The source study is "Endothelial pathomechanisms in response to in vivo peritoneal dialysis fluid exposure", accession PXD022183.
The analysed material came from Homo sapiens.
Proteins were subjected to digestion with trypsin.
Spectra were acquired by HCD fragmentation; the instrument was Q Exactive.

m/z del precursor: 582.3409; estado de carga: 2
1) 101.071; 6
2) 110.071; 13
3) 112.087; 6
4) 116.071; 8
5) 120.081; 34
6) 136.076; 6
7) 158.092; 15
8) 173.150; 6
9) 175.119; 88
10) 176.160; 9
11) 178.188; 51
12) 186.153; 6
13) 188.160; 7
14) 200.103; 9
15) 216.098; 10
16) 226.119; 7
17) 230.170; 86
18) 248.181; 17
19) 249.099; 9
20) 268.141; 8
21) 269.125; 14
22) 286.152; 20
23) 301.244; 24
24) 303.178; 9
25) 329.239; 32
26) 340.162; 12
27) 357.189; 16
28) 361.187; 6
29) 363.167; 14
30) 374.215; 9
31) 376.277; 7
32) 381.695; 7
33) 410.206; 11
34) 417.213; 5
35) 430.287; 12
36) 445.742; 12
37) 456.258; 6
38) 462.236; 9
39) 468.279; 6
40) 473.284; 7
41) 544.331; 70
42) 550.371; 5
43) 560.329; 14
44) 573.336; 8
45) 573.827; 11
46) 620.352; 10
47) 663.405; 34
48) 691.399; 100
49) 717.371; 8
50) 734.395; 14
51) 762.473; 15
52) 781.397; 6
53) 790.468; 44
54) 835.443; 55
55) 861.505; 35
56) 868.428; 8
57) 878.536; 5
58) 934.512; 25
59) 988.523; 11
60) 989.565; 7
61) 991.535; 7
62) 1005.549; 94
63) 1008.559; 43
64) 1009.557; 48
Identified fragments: 175.119 [y1 +R]; 303.178 [y2 +Q]; 374.215 [y3 +A]; 473.284 [y4 +V]; 620.352 [y5 +F]; 734.395 [y6 +N]; 835.443 [y7 +T]; 329.239 [b1 +[TMT6plex]-V]; 430.287 [b2 +T]; 544.331 [b3 +N]; 691.399 [b4 +F]; 790.468 [b5 +V]; 861.505 [b6 +A]; 989.565 [b7 +Q]; 158.092 [y1-17]; 286.152 [y2-17]; 357.189 [y3-17]; 456.258 [y4-17]; 717.371 [y6-17]; 301.244 [a1]; 663.405 [a4]; 762.473 [a5]; 573.336 [precursor-18(2+)]; 573.827 [precursor-17(2+)]; 200.103 [AQ internal]; 216.098 [TN internal]; 361.187 [NFV internal]; 363.167 [TNF internal]; 462.236 [TNFV internal]; 101.071 [immonium Q]; 112.087 [immonium R-17]; 120.081 [immonium F]; 230.170 [intact tag]
Possible identities:
1. [TMT6plex]-VTNFVAQR 99%
Precursor error: +0.9 ppm | Bonds covered: 7 of 7 | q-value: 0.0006 | From protein: TGF-beta-activated kinase 1 and MAP3K7-binding protein 1 (TAB1, Q15750) | Position in protein: 76-83 | Species: Homo sapiens | Precursor neutral mass: 1162.667 Da | Order taken from the database: none